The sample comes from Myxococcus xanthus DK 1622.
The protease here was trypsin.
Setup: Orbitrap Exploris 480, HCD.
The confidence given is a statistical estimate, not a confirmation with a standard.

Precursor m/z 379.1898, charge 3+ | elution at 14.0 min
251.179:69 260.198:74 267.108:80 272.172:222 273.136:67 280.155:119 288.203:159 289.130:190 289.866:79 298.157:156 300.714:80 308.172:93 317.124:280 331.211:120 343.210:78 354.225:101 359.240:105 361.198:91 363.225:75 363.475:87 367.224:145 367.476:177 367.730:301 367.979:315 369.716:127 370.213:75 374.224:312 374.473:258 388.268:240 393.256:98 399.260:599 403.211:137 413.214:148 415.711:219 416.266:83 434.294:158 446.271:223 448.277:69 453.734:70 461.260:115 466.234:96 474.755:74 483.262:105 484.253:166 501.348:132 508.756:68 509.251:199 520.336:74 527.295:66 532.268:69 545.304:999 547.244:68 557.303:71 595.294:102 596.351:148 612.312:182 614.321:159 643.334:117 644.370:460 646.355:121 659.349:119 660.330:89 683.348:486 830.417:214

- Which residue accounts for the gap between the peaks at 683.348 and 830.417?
  The observed gap, 147.069, agrees with the residue mass of phenylalanine (F), 147.068.

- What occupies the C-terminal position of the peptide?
  Lysine, symbol K.

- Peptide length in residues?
  Number of residues: 10.

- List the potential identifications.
  FSAFAQAHEK, probability 99%

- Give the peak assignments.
  413.21: y3, 484.25: y4, 612.31: y5, 683.35: y6, 830.42: y7, 415.71: y7^2+